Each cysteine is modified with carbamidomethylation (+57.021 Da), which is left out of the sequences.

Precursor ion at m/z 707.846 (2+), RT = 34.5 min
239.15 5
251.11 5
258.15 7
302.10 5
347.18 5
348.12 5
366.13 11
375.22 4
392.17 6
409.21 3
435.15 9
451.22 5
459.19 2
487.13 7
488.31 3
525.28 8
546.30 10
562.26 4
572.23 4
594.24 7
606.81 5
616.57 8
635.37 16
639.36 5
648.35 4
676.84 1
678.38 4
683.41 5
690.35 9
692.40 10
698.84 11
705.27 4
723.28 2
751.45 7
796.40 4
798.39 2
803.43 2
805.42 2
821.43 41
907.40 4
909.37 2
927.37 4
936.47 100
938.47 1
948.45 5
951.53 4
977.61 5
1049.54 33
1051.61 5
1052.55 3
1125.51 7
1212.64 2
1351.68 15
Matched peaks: {"375.22": "y3+ +LDK", "488.31": "y4+ +I", "635.37": "y5+ +F", "692.40": "y6+ +G", "821.43": "y7+ +E", "936.47": "y8+ +D", "1049.54": "y9+ +L", "525.28": "y9++", "606.81": "y10++ +Y", "366.13": "b3+ +DSY", "594.24": "b5+ +LD", "723.28": "b6+ +E", "927.37": "b8+ +GF", "803.43": "y7-H2O+", "348.12": "b3-H2O+", "705.27": "b6-H2O+", "909.37": "b8-H2O+", "698.84": "p-H2O++", "302.10": "int DEG"}
Possible peptides:
1. DSYLDEGFILDK	fairly confident, 90%
2. DSYLDEGFLLDK	doubtful, 5%
Molecular formula: C64H95N13O23 | Monoisotopic mass: 1413.6664 Da | Backbone bonds with an ion: 8 of 11 | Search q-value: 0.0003 | Neutral mass: 1413.677 Da | Residues the ladder does not order: D1-S2, L10-K12

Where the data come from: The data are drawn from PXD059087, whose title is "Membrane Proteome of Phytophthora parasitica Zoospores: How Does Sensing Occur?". The material is from Phytophthora nicotianae. The sample: material: zoospore cell body membrane fraction; time: zoospore stage; medium: V8 liquid medium, then 2% water agar for 7 days, zoospores released in water; extract: membrane-enriched (Mem-PER), SDS-PAGE gel band in-gel tryptic digest. The proteins were cleaved with trypsin. Data acquired on timsTOF Pro.